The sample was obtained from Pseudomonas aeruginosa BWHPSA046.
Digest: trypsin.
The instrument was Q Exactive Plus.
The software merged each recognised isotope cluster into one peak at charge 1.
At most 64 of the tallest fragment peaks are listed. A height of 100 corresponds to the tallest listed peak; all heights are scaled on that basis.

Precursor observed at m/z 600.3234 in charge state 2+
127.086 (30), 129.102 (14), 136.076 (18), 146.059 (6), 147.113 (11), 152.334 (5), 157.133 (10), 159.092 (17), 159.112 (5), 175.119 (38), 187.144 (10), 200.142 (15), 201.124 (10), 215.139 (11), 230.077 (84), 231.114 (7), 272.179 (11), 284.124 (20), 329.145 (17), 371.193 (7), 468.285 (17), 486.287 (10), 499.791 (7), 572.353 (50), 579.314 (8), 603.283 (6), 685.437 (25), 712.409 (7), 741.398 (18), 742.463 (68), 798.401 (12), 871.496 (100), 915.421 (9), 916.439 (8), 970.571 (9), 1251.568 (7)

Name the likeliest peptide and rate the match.
DNVEGLGQVLR
How sure: 99%

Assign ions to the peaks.
  175.119 y1
  230.077 b2
  329.145 b3
  572.353 y5
  685.437 y6
  742.463 y7
  871.496 y8
  970.571 y9